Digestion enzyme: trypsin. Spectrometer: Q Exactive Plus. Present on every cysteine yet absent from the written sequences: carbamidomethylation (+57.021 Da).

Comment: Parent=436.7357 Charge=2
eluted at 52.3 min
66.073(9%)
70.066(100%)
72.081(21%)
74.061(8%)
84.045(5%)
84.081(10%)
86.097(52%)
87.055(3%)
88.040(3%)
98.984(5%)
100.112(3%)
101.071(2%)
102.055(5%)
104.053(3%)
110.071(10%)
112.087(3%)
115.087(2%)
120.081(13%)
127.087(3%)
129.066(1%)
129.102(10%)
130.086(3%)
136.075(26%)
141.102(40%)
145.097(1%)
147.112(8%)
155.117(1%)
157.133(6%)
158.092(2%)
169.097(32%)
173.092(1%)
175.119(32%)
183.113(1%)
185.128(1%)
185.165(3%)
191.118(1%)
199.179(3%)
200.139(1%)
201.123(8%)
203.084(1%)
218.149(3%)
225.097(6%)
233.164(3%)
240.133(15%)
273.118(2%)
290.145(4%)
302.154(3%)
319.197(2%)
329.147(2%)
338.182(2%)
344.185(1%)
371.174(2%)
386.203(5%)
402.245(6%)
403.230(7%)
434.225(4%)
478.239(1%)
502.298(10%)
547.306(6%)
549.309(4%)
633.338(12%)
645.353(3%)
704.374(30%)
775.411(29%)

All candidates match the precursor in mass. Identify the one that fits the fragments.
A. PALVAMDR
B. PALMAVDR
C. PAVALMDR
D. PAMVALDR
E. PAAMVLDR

E, i.e. PAAMVLDR. Totals of matched b and y ions: 5 for A, 5 for B, 5 for C, 6 for D and 10 for E.

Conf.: 99%
Fragment assignments:
P immonium: 70.066
V immonium: 72.081
L/I immonium: 86.097
D immonium: 88.040
M immonium: 104.053
R-NH3 immonium: 112.087
a2+: 141.102
y1-NH3+: 158.092
b2+: 169.097
y1+: 175.119
internal AM: 203.084
b3+: 240.133
y2-NH3+: 273.118
y2+: 290.145
internal AMV: 302.154
b4+: 371.174
y3-NH3+: 386.203
y3+: 403.230
y4+: 502.298
y5+: 633.338
y6+: 704.374
y7+: 775.411